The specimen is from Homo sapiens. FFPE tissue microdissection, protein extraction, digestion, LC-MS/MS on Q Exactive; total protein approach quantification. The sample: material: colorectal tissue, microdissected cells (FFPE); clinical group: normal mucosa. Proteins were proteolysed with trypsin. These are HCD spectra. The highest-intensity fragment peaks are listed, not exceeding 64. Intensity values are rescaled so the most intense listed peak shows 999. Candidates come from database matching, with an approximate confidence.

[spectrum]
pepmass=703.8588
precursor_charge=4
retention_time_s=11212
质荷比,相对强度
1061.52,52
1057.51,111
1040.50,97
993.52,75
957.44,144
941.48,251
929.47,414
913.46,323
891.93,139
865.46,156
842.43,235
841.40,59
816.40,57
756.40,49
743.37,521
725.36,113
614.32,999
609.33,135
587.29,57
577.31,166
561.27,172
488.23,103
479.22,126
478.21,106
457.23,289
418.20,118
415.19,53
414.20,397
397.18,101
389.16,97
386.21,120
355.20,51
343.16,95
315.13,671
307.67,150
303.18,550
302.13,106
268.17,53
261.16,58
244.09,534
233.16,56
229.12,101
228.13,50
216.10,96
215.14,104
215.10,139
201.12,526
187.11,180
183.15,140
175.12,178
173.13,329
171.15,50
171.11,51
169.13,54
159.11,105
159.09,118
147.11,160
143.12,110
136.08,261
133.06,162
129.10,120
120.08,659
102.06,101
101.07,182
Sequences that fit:
1. DQAVFPQNGLVVSSVDVQSVEPVDQR - high, 99%
Molecular formula: C121H194N34O43; Theoretical neutral mass: 2811.4039 Da; Share of listed intensity explained: 67%; Bond coverage: 13 of 25; Protein: Major vault protein (MVP, Q14764)
What each peak is: 101.07 is imm Q, 102.06 is imm E, 120.08 is imm F, 143.12 is int AV-CO, 159.11 is int VS-CO, 171.11 is int AV, 175.12 is y1, 187.11 is int VS, 201.12 is int VE-CO, 215.10 is int VD, 216.10 is a2, 228.13 is int VQ, 229.12 is int VE, 244.09 is b2, 302.13 is int SVD, 303.18 is y2, 307.67 is y5^2, 315.13 is b3, 343.16 is int DVQ, 389.16 is int SSVD, 414.20 is b4, 418.20 is y3, 561.27 is b5, 609.33 is int PQNGLV, 614.32 is y5, 725.36 is y6-H2O, 743.37 is y6, 842.43 is y7, 929.47 is y8, 957.44 is b9, 1040.50 is y9-NH3, 1057.51 is y9